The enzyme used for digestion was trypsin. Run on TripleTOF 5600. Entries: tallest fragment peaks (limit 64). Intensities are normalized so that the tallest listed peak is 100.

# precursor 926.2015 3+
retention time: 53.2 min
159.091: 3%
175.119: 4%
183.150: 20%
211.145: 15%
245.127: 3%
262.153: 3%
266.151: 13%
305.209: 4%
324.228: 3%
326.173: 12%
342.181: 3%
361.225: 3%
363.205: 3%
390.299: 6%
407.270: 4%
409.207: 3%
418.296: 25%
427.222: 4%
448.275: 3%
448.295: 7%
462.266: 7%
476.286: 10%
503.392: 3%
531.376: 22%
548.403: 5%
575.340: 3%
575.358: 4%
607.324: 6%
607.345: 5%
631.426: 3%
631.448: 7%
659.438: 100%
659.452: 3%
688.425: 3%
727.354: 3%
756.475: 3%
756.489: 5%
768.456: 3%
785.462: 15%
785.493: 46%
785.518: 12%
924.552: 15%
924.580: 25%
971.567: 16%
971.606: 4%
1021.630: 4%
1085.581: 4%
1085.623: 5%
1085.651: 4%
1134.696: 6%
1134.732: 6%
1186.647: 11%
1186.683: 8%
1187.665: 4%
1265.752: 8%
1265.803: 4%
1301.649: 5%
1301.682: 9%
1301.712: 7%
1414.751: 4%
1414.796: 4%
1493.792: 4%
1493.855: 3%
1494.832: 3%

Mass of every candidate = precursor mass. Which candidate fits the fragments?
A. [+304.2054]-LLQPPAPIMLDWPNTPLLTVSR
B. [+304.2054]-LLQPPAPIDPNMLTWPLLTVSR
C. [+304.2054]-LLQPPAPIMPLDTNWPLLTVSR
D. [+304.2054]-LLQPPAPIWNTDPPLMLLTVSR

C, [+304.2054]-LLQPPAPIMPLDTNWPLLTVSR. b and y ions matched: 16 for A, 15 for B, 20 for C and 13 for D.

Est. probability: 0.99
Annotated peaks: 175.119 [y1]; 262.153 [y2]; 361.225 [y3]; 462.266 [y4]; 575.358 [y5]; 688.425 [y6]; 785.493 [y7]; 971.567 [y8]; 1085.623 [y9]; 1186.647 [y10]; 1301.682 [y11]; 1414.751 [y12]; 418.296 [b1]; 531.376 [b2]; 659.438 [b3]; 756.489 [b4]; 924.580 [b6]; 1021.630 [b7]; 1134.732 [b8]; 1265.752 [b9]; 245.127 [y2-NH3]; 768.456 [y7-NH3]; 1493.792 [y13-H2O]; 390.299 [a1]; 503.392 [a2]; 631.448 [a3]; 183.150 [int PI-CO]; 211.145 [int PI]; 266.151 [int PPA]; 324.228 [int PLL]; 326.173 [int PLD]; 363.205 [int PPAP]; 476.286 [int PPAPI]; 607.324 [int PPAPIM]; 159.091 [imm(W)]